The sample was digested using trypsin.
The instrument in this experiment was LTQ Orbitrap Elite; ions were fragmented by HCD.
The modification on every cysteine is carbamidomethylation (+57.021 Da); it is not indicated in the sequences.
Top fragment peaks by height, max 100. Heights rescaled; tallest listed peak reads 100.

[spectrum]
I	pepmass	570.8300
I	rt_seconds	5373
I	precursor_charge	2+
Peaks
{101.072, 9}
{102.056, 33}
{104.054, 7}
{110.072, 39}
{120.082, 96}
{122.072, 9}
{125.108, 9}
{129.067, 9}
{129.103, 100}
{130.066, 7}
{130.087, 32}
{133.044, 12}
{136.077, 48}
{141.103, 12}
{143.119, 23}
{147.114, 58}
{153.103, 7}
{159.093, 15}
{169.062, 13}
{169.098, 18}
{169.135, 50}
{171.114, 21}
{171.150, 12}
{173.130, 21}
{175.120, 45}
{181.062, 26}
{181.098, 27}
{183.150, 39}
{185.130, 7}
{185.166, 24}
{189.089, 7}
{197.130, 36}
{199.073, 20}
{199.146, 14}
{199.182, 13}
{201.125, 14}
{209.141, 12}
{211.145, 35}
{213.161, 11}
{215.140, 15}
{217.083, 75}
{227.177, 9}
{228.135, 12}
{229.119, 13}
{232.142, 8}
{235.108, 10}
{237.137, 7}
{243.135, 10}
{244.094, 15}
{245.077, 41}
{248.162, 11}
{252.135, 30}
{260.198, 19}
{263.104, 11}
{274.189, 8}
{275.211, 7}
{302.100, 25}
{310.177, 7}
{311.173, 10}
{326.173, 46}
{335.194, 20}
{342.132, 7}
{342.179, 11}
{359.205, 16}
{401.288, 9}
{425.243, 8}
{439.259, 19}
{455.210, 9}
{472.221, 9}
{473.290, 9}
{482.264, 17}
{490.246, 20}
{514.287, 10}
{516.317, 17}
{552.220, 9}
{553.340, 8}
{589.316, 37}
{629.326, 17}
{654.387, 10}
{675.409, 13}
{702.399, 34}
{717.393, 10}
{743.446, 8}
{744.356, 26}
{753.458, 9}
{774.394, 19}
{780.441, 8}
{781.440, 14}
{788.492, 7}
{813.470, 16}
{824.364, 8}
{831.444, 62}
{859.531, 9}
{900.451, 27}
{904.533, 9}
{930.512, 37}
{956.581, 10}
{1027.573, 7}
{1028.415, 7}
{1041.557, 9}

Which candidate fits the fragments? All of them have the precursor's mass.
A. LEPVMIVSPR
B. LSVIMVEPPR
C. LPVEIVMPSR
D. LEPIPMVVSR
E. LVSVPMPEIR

Answer: C
Matched b and y ions by option: 7 for A, 4 for B, 11 for C, 5 for D and 4 for E.

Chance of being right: 99%
Assignments: y(1) at 175.120; y(3) at 359.205; y(4) at 490.246; y(5) at 589.316; y(6) at 702.399; y(7) at 831.444; y(8) at 930.512; y(9) at 1027.573; y(9)++ at 514.287; b(2) at 211.145; b(4) at 439.259; y(3)-NH3 at 342.179; a(2) at 183.150; immonium E at 102.056; immonium M at 104.054